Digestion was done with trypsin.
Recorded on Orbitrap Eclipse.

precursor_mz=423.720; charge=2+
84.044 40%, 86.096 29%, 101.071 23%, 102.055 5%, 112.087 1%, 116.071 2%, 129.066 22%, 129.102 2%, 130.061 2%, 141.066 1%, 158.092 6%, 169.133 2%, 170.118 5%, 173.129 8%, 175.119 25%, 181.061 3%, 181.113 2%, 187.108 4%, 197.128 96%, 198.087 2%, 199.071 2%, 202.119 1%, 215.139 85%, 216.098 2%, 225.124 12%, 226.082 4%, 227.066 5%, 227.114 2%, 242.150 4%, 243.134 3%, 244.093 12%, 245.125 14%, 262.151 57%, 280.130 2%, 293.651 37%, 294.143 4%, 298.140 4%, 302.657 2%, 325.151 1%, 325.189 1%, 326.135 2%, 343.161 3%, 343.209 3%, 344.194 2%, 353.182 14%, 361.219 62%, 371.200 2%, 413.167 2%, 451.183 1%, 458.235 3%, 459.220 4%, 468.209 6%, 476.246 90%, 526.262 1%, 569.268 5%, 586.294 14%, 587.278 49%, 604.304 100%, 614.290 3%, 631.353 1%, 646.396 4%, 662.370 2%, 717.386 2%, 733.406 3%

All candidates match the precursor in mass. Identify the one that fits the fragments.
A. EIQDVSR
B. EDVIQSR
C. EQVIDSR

A. Series b and y, matched ions: 8 for A, 3 for B and 3 for C.

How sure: firm
Annotation:
84.044 E-H2O immonium
86.096 L/I immonium
101.071 Q immonium
102.055 a1
112.087 R-NH3 immonium
158.092 y1-NH3
175.119 y1
187.108 int. VS
215.139 a2
216.098 int. QD-CO
225.124 b2-H2O
242.150 int. IQ
243.134 b2
244.093 int. QD
245.125 y2-NH3
262.151 y2
293.651 y5-H2O++
294.143 y5-NH3++
302.657 y5++
343.161 int. QDV
343.209 y3-H2O
344.194 y3-NH3
353.182 b3-H2O
361.219 y3
458.235 y4-H2O
459.220 y4-NH3
468.209 b4-H2O
476.246 y4
586.294 y5-H2O
587.278 y5-NH3
604.304 y5
717.386 y6